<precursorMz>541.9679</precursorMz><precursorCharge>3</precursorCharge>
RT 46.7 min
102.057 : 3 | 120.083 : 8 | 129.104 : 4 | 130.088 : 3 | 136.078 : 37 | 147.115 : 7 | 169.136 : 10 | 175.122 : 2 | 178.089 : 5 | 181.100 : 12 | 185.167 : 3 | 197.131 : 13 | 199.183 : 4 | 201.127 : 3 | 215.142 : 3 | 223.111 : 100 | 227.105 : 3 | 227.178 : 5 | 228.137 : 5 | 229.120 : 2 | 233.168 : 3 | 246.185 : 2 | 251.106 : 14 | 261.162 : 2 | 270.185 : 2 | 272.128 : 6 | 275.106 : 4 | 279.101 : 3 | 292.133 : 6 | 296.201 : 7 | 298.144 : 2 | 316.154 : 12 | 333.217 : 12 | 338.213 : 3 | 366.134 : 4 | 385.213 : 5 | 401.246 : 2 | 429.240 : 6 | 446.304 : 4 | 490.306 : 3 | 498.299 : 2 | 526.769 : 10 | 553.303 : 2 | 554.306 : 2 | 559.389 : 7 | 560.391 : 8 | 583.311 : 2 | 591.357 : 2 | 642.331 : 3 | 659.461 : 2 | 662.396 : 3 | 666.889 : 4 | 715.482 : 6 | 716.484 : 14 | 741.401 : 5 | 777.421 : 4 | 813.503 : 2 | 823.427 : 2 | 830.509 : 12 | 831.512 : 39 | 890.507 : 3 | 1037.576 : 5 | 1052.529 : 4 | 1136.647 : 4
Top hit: YQPVVFLDATTGK(+57.02)K
Confidence: 70%
Other possibilities: something unlisted (30%)
Matched peaks:
| m/z | ion |
|---|---|
| 120.08 | imm. F |
| 129.10 | y1-H2O |
| 130.09 | y1-NH3 |
| 136.08 | imm. Y |
| 147.12 | y1 |
| 275.11 | b2-NH3 |
| 292.13 | b2 |
| 490.31 | y4 |
| 591.36 | y5 |
| 662.40 | y6 |
| 666.89 | y12++ |
| 777.42 | y7 |
| 890.51 | y8 |
| 1037.58 | y9 |
| 1136.65 | y10 |

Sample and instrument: The sample: material: bacterial cells; medium: meat simulation medium; time: exponential growth phase. The peptides come from proteins digested with trypsin. Acquired on Q Exactive HF-X with HCD.